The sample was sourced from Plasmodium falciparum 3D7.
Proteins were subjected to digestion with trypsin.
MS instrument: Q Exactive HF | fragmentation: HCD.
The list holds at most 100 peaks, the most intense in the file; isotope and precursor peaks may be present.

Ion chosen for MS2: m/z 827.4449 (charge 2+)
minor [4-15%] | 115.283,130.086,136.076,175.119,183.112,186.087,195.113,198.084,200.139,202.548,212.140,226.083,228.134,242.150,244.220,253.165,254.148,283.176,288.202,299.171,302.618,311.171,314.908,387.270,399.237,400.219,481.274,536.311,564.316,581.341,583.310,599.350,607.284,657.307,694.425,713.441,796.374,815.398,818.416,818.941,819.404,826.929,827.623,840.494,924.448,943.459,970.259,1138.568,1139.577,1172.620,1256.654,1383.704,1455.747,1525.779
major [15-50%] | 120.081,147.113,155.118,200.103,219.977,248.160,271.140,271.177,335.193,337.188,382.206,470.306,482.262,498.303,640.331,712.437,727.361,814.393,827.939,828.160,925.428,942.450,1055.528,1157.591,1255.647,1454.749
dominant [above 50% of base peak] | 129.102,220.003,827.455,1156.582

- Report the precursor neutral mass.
  M = (m/z − 1.00728) × 2 = 1652.875 Da.

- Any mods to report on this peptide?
  No, there is none to report.

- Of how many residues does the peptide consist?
  A total of 16 residues.

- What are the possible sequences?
  KAAQVTIQSSGTFSTK
Confidence: 0.99

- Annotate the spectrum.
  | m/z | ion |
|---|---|
| 129.102 | y(1)-H2O |
| 1156.582 | y(11) |
| 814.393 | y(8) |
| 942.450 | y(9) |
| 335.193 | y(3) |
| 1255.647 | y(12) |
| 1055.528 | y(10) |
| 382.206 | b(4)-NH3 |
| 1157.591 | y(11) 13C |
| 248.160 | y(2) |
| 470.306 | a(5) |
| 120.081 | F immonium |
| 482.262 | y(4) |
| 200.103 | internal-AQ |
| 1454.749 | y(14) |
| 498.303 | b(5) |
| 147.113 | y(1) |
| 640.331 | y(6) |
| 271.140 | internal-AAQ |
| 727.361 | y(7) |
| 925.428 | y(9)-NH3 |
| 712.437 | b(7) |
| 271.177 | b(3) |
| 481.274 | b(5)-NH3 |
| 1256.654 | y(12) 13C |
| 200.139 | b(2) |
| 299.171 | internal-AQV |
| 840.494 | b(8) |
| 924.448 | y(9)-H2O |
| 253.165 | b(3)-H2O |
| 1525.779 | y(15) |
| 1138.568 | y(11)-H2O |
| 599.350 | b(6) |
| 183.112 | b(2)-NH3 |
| 130.086 | y(1)-NH3 |
| 943.459 | y(9) 13C |
| 583.310 | y(5) |
| 815.398 | y(8) 13C |
| 228.134 | internal-QV |
| 1383.704 | y(13) |
| 399.237 | b(4) |
| 1139.577 | y(11)-H2O 13C |
| 694.425 | b(7)-H2O |
| 1455.747 | y(14) 13C |
| 796.374 | y(8)-H2O |
| 818.941 | parent-NH3++ |
| 581.341 | b(6)-H2O |
| 400.219 | internal-AQVT |
| 242.150 | internal-IQ |
| 1172.620 | b(12) |
| 713.441 | b(7) 13C |
| 254.148 | b(3)-NH3 |